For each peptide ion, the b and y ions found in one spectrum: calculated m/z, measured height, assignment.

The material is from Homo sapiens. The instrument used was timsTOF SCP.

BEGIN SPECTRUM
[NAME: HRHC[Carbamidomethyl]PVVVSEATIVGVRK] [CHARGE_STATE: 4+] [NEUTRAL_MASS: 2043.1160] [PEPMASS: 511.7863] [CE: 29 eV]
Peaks
(296.132,35%) "b4 2+"
(336.232,35%) "y6 2+"
(344.658,24%) "b5 2+"
(394.193,73%) "b6 2+"
(431.226,11%) "b3"
(443.727,83%) "b7 2+"
(459.304,100%) "y4"
(493.261,45%) "b8 2+"
(536.777,58%) "b9 2+"
(558.372,21%) "y5"
(591.257,24%) "b4"
(601.298,65%) "b10 2+"
(636.817,19%) "b11 2+"
(671.456,35%) "y6"
(687.341,36%) "b12 2+"
(787.378,32%) "b6"
(793.417,33%) "b14 2+"
(985.515,20%) "b8"
END SPECTRUM

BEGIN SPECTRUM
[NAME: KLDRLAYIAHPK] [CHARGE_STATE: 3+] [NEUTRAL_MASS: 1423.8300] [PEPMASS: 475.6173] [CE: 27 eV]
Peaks
(242.186,59%) "b2"
(244.166,100%) "y2"
(381.224,26%) "y3"
(452.262,50%) "y4"
(487.295,69%) "b8 2+"
(513.314,71%) "b4"
(522.814,80%) "b9 2+"
(565.346,47%) "y5"
(591.343,64%) "b10 2+"
(592.333,86%) "y10 2+"
(648.875,87%) "y11 2+"
(697.436,18%) "b6"
(799.446,40%) "y7"
(912.530,34%) "y8"
END SPECTRUM

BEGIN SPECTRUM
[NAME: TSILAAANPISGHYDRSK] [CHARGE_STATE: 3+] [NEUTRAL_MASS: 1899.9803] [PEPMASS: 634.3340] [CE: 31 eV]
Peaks
(302.171,27%) "b3"
(390.246,59%) "y3"
(415.255,62%) "b4"
(505.273,55%) "y4"
(531.770,44%) "y9 2+"
(557.329,12%) "b6"
(580.296,35%) "y10 2+"
(617.333,32%) "b13 2+"
(637.318,48%) "y11 2+"
(668.336,25%) "y5"
(672.836,23%) "y12 2+"
(708.355,100%) "y13 2+"
(743.873,80%) "y14 2+"
(800.416,82%) "y15 2+"
(805.395,5%) "y6"
(839.462,34%) "b9"
(856.958,42%) "y16 2+"
(862.417,17%) "y7"
(949.449,21%) "y8"
(1062.533,28%) "y9"
(1159.585,36%) "y10"
(1273.628,10%) "y11"
END SPECTRUM

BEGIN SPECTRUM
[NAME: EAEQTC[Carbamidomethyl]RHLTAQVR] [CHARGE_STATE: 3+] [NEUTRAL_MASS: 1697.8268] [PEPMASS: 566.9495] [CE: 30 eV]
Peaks
(330.130,40%) "b3"
(402.246,31%) "y3"
(473.283,40%) "y4"
(506.717,61%) "b8 2+"
(563.259,44%) "b9 2+"
(570.806,48%) "y9 2+"
(574.331,19%) "y5"
(621.330,100%) "y10 2+"
(685.359,55%) "y11 2+"
(687.415,13%) "y6"
(713.331,85%) "b12 2+"
(749.881,44%) "y12 2+"
(785.399,42%) "y13 2+"
(824.474,17%) "y7"
(1012.427,23%) "b8"
END SPECTRUM